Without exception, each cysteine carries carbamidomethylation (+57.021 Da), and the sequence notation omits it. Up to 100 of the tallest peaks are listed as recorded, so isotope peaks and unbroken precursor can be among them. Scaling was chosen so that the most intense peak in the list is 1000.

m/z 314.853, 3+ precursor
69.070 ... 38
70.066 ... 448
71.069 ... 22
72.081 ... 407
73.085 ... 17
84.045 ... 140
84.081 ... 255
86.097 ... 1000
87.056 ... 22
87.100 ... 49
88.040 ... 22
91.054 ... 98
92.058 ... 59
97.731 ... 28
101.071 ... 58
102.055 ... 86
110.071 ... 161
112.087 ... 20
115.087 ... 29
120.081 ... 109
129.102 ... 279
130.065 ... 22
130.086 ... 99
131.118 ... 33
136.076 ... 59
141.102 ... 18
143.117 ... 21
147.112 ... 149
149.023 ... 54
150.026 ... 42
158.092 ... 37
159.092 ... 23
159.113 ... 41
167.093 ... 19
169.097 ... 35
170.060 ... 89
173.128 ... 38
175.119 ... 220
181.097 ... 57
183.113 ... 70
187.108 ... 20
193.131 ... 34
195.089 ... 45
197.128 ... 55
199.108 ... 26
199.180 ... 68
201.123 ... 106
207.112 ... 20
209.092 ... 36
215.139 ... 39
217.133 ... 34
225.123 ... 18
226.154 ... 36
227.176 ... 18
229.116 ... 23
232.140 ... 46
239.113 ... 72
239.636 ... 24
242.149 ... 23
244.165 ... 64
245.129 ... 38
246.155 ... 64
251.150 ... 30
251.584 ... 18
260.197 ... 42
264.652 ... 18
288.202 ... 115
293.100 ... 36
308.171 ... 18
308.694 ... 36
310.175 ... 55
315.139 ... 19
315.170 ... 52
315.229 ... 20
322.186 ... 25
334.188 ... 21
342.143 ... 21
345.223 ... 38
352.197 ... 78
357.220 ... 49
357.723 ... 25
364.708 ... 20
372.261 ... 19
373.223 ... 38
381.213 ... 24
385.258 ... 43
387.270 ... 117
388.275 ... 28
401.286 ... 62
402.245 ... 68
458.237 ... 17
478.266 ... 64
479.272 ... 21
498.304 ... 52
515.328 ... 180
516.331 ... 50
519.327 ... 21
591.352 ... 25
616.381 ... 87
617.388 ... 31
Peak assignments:
- imm. P, 70.066
- imm. P isotope, 71.069
- imm. K-NH3, 84.081
- imm. L/I, 86.097
- imm. L/I isotope, 87.100
- imm. H, 110.071
- y1-H2O, 129.102
- y1-NH3, 130.086
- imm. Y, 136.076
- y1, 147.112
- b2-H2O, 197.128
- b2, 215.139
- y4++, 239.636
- y2, 310.175
- b3-H2O, 334.188
- b3, 352.197
- y6++, 364.708
- y3, 381.213
- y4, 478.266
- y4 isotope, 479.272
- y5, 591.352
Peptide: LTHIPAYK
Chance of being right: 0.99
Molecular formula: C45H71N11O11
Calculated mass: 941.5335 Da
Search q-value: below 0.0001
Protein match: Protein zer-1 homolog (Zer1, Q80ZJ6)
Location: 352-359
Protein's organism: Mus musculus

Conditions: The sample was obtained from Mus musculus. The study asks how loss of the adaptor protein GRB2 in microglia affects brain development and cerebrospinal fluid homeostasis. Whole brains from control (Grb2 fl/fl) mice and hydrocephalic mice with microglia-specific Grb2 deletion (Cx3cr1-Cre Grb2 fl/fl) were compared by label-free proteomics. Sample details: material: whole brain; genotype: wild type (Grb2 fl/fl control). Digest: trypsin. The fragmentation method was HCD, and the measurements were made on Q Exactive Plus.